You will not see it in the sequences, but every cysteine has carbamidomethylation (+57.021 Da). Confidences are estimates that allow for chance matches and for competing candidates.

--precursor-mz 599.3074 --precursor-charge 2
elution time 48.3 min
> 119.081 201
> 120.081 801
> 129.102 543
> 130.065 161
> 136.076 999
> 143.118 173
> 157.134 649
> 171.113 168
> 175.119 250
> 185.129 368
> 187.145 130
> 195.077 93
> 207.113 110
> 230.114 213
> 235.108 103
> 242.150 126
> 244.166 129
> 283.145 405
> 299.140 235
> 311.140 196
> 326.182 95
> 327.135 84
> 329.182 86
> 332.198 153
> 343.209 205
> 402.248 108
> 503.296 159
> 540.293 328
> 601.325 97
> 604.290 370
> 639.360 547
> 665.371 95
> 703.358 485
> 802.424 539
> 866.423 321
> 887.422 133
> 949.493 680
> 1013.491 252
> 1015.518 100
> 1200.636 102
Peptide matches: {"AIFYVNM[+15.9949]PAR": "99%"}
Theoretical neutral mass: 1196.6012 Da
Precursor error: -0.8 ppm
Bonds covered: 6 of 9
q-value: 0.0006
Protein match: Fetuin-B (FETUB, A0A6J2CI66)
Order not shown by the fragments: A1-I2, N6-M7, P8-A9
Peak annotations: y1 at 175.119, y3 at 343.209, y5 at 604.290, y6 at 703.358, y7 at 866.423, y8 at 1013.491, b2 at 185.129, b3 at 332.198, y3-NH3 at 326.182, y5-CH4SO at 540.293, y6-CH4SO at 639.360, y7-CH4SO at 802.424, y8-CH4SO at 949.493, a2 at 157.134, FY-CO internal at 283.145, FY internal at 311.140, Imm-F at 120.081, Imm-Y at 136.076

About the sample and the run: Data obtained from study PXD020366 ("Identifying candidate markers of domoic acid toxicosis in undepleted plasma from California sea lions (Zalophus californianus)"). Sample origin: Zalophus californianus. Re-analysis of undepleted plasma from California sea lions with or without chronic domoic acid toxicosis, to find candidate protein markers of the disease. 31 plasma samples (14 with toxicosis, 17 without) were analysed in randomized order by label-free shotgun proteomics, with a pooled sample as technical replicate. Conditions of this sample: material: plasma, undepleted. Peptides were produced with trypsin as the protease. Instrument used: Orbitrap Fusion Lumos.